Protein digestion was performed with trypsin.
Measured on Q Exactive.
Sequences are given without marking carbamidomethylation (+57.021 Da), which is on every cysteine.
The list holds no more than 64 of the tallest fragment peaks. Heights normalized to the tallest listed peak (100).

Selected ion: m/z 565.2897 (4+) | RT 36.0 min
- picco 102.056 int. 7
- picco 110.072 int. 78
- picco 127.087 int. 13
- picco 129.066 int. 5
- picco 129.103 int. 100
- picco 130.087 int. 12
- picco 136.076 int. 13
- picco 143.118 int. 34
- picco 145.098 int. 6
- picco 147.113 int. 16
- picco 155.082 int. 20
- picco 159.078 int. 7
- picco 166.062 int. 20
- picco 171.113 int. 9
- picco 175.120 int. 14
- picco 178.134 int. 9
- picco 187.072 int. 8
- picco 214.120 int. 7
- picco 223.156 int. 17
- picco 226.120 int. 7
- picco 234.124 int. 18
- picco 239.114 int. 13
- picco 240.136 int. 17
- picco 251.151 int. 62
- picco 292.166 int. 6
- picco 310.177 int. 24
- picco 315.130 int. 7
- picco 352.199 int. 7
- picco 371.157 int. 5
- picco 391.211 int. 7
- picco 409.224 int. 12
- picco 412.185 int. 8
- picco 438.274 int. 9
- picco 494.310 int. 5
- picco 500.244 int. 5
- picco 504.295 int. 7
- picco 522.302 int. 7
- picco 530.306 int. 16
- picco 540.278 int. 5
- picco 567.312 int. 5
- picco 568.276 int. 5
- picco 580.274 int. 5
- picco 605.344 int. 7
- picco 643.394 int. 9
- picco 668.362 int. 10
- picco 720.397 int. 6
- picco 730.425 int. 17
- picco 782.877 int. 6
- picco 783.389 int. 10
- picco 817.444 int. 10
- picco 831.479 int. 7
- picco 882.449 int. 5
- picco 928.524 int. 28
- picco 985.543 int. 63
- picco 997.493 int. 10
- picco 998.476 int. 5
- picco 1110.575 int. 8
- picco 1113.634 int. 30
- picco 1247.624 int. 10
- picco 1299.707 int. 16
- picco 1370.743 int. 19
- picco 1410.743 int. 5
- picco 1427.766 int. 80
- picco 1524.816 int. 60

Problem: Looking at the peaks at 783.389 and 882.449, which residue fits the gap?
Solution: Peak-to-peak difference 99.060; matches valine (V), residue mass 99.068.

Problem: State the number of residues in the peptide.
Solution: Residue count: 20.

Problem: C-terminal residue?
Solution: K, lysine.

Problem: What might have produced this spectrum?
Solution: LHTGLTADTTHLDVDTEKYK
Match confidence: 99%

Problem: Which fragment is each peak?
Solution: 102.056 -> imm(E), 110.072 -> imm(H), 129.103 -> y1-H2O, 130.087 -> y1-NH3, 136.076 -> imm(Y), 147.113 -> y1, 223.156 -> a2, 251.151 -> b2, 292.166 -> y2-H2O, 310.177 -> y2, 352.199 -> b3, 391.211 -> b4-H2O, 409.224 -> b4, 438.274 -> y3, 494.310 -> a5, 504.295 -> b5-H2O, 522.302 -> b5, 567.312 -> y4, 605.344 -> b6-H2O, 668.362 -> y5, 782.877 -> y13(2+), 783.389 -> y6, 882.449 -> y7, 997.493 -> y8, 1110.575 -> y9, 1247.624 -> y10
Further peaks fit a co-eluting peptide: GIPGAGEKGPTSLNQIR (3+, m/z 565.65): 171.113 -> b2, 175.120 -> y1, 530.306 -> y4, 643.394 -> y5, 730.425 -> y6, 928.524 -> y8, 985.543 -> y9, 1113.634 -> y10, 1299.707 -> y12, 1370.743 -> y13, 1427.766 -> y14, 1524.816 -> y15